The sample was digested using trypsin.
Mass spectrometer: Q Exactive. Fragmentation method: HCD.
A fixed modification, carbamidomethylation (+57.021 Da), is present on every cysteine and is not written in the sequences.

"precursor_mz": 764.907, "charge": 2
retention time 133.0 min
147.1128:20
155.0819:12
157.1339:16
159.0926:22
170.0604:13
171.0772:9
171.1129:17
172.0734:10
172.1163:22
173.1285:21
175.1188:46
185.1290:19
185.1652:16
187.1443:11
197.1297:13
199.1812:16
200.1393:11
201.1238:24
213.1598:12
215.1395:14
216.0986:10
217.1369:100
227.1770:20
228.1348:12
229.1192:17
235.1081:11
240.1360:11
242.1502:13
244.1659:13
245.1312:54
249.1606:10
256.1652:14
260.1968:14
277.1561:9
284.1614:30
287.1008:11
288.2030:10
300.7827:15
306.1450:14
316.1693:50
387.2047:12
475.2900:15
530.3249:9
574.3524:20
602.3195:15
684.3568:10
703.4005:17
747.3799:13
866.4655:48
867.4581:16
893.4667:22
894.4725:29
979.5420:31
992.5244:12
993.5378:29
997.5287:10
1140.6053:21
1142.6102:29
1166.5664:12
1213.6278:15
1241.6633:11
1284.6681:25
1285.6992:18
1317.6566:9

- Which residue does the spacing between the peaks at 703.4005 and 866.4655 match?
  The distance between the peaks is 163.0650, which fits the residue mass of tyrosine (Y), 163.0633.

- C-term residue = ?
  Lysine (K)

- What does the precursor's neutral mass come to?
  1527.799 Da; that is (m/z − 1.00728) times 2.

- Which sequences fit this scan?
  #1 MLAAYLYEVSQLK [99%]

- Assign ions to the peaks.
  217.1369 = a2+; 245.1312 = b2+; 316.1693 = b3+; 866.4655 = y7+; 979.5420 = y8+; 1142.6102 = y9+; 1284.6681 = y11+; 574.3524 = y5+; 147.1128 = y1+; 703.4005 = y6+; 1213.6278 = y10+; 475.2900 = y4+; 256.1652 = int(LAA); 306.1450 = int(AAY); 260.1968 = y2+; 387.2047 = b4+

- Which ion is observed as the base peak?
  That peak, m/z 217.1369, is a2+: the first 2 residues (ML), charge 1+, minus CO.

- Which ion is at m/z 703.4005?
  Ion y6+ is the peak at m/z 703.4005: the last 6 residues (EVSQLK), charge 1+.

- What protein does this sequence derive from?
  Cytosolic non-specific dipeptidase (Cndp2, Q6Q0N1), residues 462 to 474 (not unique: other genes encoding it, 1).

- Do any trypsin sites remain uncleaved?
  None present.